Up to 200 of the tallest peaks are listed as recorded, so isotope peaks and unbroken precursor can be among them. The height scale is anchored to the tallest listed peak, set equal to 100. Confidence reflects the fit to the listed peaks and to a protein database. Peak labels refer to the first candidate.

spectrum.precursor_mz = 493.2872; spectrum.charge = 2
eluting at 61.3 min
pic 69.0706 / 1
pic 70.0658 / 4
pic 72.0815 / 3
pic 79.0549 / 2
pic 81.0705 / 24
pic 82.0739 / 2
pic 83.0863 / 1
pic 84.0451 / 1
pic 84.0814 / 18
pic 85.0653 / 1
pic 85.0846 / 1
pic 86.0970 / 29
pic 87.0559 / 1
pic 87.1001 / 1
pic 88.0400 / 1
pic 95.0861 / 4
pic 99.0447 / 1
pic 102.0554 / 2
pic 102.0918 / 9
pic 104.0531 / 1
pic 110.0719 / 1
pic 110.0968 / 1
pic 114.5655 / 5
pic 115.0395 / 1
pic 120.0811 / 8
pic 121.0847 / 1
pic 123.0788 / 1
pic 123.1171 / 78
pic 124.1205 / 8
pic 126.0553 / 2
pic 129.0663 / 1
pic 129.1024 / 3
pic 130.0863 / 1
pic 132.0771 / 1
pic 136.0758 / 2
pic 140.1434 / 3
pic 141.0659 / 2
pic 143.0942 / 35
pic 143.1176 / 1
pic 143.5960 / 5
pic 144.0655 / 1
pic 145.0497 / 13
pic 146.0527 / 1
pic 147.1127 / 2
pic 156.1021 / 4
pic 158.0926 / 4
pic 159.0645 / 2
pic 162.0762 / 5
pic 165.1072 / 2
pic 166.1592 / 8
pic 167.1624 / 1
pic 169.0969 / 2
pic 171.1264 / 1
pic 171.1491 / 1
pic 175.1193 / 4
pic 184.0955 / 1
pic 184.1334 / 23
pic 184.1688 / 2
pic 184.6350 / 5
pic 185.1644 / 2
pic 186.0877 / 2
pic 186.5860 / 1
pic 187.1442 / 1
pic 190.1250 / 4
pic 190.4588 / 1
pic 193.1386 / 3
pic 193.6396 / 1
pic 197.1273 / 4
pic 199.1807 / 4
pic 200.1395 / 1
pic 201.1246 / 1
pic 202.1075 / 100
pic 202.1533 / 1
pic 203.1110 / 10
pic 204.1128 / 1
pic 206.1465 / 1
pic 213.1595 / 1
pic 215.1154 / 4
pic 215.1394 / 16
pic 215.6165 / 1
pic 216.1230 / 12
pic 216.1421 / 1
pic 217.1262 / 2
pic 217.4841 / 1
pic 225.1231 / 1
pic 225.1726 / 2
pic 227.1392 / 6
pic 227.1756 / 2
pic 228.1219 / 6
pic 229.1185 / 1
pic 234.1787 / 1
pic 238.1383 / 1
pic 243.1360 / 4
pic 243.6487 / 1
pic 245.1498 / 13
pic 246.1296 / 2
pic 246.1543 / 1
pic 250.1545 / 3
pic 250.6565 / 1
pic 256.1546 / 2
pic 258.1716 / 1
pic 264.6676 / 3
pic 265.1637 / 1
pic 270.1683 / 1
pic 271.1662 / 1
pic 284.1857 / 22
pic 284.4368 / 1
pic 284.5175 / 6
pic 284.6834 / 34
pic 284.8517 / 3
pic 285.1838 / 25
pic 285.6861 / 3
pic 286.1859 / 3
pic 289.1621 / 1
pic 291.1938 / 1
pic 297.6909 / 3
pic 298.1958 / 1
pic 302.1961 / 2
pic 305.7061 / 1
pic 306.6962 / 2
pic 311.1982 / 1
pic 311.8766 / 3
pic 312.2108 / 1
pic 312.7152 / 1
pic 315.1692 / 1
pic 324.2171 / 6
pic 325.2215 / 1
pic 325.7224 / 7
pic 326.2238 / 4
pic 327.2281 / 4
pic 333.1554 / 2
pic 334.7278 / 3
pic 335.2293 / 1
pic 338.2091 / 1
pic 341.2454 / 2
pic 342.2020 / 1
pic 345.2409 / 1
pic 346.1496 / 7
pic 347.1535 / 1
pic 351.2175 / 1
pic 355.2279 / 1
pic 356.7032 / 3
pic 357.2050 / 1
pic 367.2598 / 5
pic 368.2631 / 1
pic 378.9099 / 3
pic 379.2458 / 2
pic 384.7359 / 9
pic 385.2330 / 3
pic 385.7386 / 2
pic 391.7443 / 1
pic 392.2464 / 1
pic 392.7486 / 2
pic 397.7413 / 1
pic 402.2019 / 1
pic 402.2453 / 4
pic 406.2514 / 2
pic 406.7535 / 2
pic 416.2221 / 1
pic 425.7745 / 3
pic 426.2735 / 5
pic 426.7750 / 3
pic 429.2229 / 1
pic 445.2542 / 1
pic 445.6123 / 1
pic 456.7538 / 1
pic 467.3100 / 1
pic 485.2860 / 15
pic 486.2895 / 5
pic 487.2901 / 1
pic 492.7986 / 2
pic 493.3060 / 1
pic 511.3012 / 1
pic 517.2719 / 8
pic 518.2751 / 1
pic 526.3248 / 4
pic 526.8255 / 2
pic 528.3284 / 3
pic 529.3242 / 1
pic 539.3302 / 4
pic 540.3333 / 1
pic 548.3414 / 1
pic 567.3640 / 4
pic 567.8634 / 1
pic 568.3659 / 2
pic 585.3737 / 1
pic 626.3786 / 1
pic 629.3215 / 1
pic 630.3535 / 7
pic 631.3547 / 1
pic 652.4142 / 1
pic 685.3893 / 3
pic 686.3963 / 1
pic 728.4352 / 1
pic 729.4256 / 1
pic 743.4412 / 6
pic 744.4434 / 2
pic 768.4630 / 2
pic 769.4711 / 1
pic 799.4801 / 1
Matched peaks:
m/z 175.1193: y1 +R
m/z 289.1621: y2 +N
m/z 402.2453: y3 +L
m/z 517.2719: y4 +D
m/z 630.3535: y5 +L
m/z 743.4412: y6 +L
m/z 243.1360: b2 +EI
m/z 158.0926: y1-17
m/z 225.1231: b2-18
m/z 338.2091: b3-18
m/z 102.0554: a1
m/z 215.1394: a2
m/z 84.0451: immonium E-18
m/z 86.0970: immonium L/I
m/z 87.0559: immonium N
m/z 88.0400: immonium D
m/z 87.1001: immonium L/I+i
m/z 216.1421: a2+i
m/z 518.2751: y4+i
m/z 631.3547: y5+i
m/z 744.4434: y6+i
Peptide candidates: {"EILLDLNR": "90%"}
Modifications: none
Monoisotopic mass: 984.5604 Da
Precursor mass error: -0.6 ppm
Bonds covered: 6 of 7
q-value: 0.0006
Order not shown by the fragments: E1-I2

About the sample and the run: Cleavage enzyme: trypsin. Instrument: Q Exactive HF-X (fragmentation by HCD).